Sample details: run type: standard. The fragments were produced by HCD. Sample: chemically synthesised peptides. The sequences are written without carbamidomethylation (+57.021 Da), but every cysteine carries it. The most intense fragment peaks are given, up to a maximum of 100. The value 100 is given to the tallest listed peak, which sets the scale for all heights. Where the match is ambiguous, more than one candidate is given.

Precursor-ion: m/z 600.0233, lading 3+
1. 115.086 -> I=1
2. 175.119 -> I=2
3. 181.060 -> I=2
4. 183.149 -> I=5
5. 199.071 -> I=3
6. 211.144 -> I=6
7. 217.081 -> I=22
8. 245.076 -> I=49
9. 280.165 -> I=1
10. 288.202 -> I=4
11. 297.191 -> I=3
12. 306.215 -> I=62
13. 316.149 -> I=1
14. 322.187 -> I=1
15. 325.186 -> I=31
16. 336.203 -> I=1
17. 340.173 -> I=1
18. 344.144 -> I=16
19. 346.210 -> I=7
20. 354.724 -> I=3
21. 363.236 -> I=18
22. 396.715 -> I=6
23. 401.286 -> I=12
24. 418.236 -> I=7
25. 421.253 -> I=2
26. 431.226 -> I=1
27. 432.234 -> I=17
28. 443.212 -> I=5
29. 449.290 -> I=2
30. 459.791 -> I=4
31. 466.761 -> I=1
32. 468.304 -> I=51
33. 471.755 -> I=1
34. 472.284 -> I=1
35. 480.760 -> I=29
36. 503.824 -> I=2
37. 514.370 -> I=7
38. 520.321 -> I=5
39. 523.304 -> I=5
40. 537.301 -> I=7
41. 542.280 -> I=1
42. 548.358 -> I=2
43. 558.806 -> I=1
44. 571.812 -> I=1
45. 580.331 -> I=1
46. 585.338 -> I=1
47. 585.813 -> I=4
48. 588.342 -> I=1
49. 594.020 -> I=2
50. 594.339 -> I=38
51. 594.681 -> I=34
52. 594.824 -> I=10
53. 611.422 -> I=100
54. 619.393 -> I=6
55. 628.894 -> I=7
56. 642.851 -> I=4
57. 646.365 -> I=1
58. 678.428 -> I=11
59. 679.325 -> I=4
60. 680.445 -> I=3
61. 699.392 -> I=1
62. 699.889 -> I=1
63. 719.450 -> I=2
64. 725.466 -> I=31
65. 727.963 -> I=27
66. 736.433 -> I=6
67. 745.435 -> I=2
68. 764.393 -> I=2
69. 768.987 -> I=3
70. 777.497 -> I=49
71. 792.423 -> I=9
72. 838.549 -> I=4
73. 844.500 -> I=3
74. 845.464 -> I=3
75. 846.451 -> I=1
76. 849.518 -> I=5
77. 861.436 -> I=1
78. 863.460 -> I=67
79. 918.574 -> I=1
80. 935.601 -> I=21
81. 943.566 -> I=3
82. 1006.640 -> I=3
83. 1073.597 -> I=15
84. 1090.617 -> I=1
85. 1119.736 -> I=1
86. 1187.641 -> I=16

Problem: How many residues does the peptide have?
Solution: Residues: 16.

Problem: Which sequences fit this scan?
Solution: DEVVVHLAPLNPLLLR
Confidence: 99%

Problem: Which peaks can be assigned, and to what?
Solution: 175.119 = y1, 288.202 = y2, 401.286 = y3, 514.370 = y4, 611.422 = y5, 306.215 = y5^2, 725.466 = y6, 363.236 = y6^2, 838.549 = y7, 935.601 = y8, 468.304 = y8^2, 1006.640 = y9, 503.824 = y9^2, 628.894 = y11^2, 678.428 = y12^2, 727.963 = y13^2, 777.497 = y14^2, 245.076 = b2, 344.144 = b3, 443.212 = b4, 542.280 = b5, 340.173 = b6^2, 792.423 = b7, 396.715 = b7^2, 863.460 = b8, 432.234 = b8^2, 480.760 = b9^2, 1073.597 = b10, 537.301 = b10^2, 1187.641 = b11, 642.851 = b12^2, 699.392 = b13^2, 354.724 = y6-NH3^2, 918.574 = y8-NH3, 459.791 = y8-NH3^2, 719.450 = y13-NH3^2, 768.987 = y14-NH3^2, 471.755 = b9-H2O^2, 585.813 = b11-NH3^2, 217.081 = a2, 316.149 = a3, 594.020 = parent-H2O^3, 183.149 = PL-CO internal, 211.144 = PL internal, 322.187 = HLA internal, 325.186 = PLN internal, 336.203 = VVH internal, 421.253 = VHLA internal, 699.889 = b13^2 iso1

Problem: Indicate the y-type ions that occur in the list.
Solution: y1, y2, y3, y4, y5, y6, y7, y8, y9, y11, y12, y13 and y14.